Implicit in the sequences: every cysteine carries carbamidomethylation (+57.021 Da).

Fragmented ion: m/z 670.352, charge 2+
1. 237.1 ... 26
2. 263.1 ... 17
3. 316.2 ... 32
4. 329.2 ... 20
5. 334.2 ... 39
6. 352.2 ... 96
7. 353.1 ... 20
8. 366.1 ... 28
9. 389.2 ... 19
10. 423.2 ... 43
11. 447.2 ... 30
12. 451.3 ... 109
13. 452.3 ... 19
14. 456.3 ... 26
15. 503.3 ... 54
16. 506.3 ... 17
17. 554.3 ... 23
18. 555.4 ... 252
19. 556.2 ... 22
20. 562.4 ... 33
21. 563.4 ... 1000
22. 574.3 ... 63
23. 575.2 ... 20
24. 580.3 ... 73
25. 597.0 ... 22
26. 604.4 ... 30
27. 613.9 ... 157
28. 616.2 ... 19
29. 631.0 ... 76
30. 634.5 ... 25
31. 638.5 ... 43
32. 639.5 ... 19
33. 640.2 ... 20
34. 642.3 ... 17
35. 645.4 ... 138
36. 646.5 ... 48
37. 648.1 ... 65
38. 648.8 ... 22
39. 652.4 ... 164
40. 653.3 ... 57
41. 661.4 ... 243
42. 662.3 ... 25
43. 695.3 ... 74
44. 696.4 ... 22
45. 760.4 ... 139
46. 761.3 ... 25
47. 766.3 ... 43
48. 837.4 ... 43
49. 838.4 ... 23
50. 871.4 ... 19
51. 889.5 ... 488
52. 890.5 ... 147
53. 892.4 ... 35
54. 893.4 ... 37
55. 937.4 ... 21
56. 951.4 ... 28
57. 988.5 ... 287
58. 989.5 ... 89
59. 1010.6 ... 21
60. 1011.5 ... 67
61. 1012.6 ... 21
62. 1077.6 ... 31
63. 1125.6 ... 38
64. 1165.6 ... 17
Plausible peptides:
* ITHVEDAANTLR - 0.99
Calculated mass: 1338.6892 Da
Backbone bonds with an ion: 10 of 11
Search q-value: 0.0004
From protein: D-tagatose-1,6-bisphosphate aldolase subunit GatZ (gatZ, Q8X7H4)
Protein positions: 187-198
Organism: Escherichia coli
Observed mass: 1338.689 Da
Order taken from the database: T10-L11
Ion assignments: 389.2 y3 | 503.3 y4 | 574.3 y5 | 645.4 y6 | 760.4 y7 | 889.5 y8 | 988.5 y9 | 1125.6 y10 | 563.4 y10++ | 613.9 y11++ | 352.2 b3 | 451.3 b4 | 580.3 b5 | 695.3 b6 | 766.3 b7 | 837.4 b8 | 951.4 b9 | 1165.6 b11 | 871.4 y8-H2O | 334.2 b3-H2O | 562.4 b5-H2O | 423.2 a4 | 661.4 precursor-H2O++ | 353.1 b3 13C | 452.3 b4 13C | 575.2 y5 13C | 646.5 y6 13C | 696.4 b6 13C | 761.3 y7 13C | 838.4 b8 13C | 890.5 y8 13C | 989.5 y9 13C

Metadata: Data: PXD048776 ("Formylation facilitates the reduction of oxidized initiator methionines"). The material is from Escherichia coli. The study asks how formylation or acetylation of initiator methionines affects their oxidation and their enzymatic reduction by methionine sulfoxide reductases. These two runs appear to be in vitro assays of a formylated MobB N-terminal substrate reduced by MsrA or by MsrB. Sample details: method: C18 nanoLC, Orbitrap Fusion Lumos, positive mode, DDA CID. Proteins were cut into peptides with trypsin. Fragmentation was carried out by CID. Fragment m/z values are accurate only to about 0.5.